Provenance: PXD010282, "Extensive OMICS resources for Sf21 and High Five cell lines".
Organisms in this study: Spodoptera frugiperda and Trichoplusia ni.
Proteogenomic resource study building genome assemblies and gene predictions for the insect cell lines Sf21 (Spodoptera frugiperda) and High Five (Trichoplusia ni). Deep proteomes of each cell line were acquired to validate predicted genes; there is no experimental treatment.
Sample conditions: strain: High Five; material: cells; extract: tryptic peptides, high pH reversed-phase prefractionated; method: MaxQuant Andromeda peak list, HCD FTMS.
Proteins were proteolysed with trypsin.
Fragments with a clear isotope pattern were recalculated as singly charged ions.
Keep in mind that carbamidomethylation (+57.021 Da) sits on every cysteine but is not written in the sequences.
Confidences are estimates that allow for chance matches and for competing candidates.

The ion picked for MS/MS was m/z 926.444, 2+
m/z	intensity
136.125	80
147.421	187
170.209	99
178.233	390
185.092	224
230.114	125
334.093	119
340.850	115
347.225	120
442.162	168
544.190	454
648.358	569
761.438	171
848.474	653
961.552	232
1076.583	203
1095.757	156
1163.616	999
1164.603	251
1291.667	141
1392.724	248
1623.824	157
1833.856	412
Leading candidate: QTDDTQSDLSIATESLK
How sure: 99%
Modified residues: none
Chemical formula: C75H126N20O34
Source protein: Ubiquitin-like protein ATG12 (LOC113494846, A0A7E5VLH7)
Protein positions: 6-22
Protein's organism: Trichoplusia ni
Observed mass: 1850.873 Da
Peak assignments:
- 1163.62: y11
- 848.47: y8
- 648.36: y6
- 544.19: b5-NH3
- 1392.72: y13
- 961.55: y9
- 1076.58: y10
- 761.44: y7
- 442.16: b4-H2O
- 1291.67: y12
- 230.11: b2
- 347.23: y3